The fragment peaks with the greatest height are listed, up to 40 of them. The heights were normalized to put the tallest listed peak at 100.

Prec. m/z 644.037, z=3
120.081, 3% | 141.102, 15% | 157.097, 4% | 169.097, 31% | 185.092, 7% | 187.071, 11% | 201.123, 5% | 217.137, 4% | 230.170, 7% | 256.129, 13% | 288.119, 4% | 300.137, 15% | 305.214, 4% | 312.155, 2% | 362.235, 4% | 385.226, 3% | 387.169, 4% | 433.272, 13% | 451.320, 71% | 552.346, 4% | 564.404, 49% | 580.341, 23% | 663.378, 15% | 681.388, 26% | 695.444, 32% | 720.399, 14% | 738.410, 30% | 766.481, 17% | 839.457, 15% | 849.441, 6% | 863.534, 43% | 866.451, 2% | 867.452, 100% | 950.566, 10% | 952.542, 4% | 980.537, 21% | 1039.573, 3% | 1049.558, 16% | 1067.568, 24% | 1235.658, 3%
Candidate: (tmtpro)-GAFTGEISPAMIK(tmtpro) - 99%
PTMs: a TMTpro tag on the N-terminus and a TMTpro tag on K13 | Molecular formula: C75[13C]14H146N16[15N]4O24S | Intensity explained: 97% | Organism: Python bivittatus | Stretches of unproven order: none
Fragment ions: 451.320 [y(1)] | 564.404 [y(2)] | 695.444 [y(3)] | 766.481 [y(4)] | 863.534 [y(5)] | 950.566 [y(6)] | 362.235 [b(1)] | 433.272 [b(2)] | 580.341 [b(3)] | 681.388 [b(4)] | 738.410 [b(5)] | 867.452 [b(6)] | 980.537 [b(7)] | 1067.568 [b(8)] | 1235.658 [b(10)] | 663.378 [b(4)-H2O] | 720.399 [b(5)-H2O] | 849.441 [b(6)-H2O] | 1049.558 [b(8)-H2O] | 552.346 [a(3)] | 839.457 [a(6)] | 952.542 [a(7)] | 1039.573 [a(8)] | 141.102 [internal PA-CO] | 157.097 [internal SP-CO] | 169.097 [internal PA] | 185.092 [internal SP] | 187.071 [internal GE] | 201.123 [internal IS] | 256.129 [internal SPA] | 288.119 [internal TGE] | 300.137 [internal PAM] | 387.169 [internal SPAM] | 120.081 [F immonium] | 305.214 [whole tag]

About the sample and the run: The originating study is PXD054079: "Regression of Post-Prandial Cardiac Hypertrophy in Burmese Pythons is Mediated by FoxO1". Sampled organism(s): Python bivittatus. Conditions of this sample: material: heart ventricle tissue; mixed: pooled feeding timepoints (TMT multiplex). Enzyme used for proteolysis: trypsin. Spectra were acquired on Q Exactive HF-X. The peak lists were processed by MaxQuant, which moves fragments of known charge to their 1+ m/z.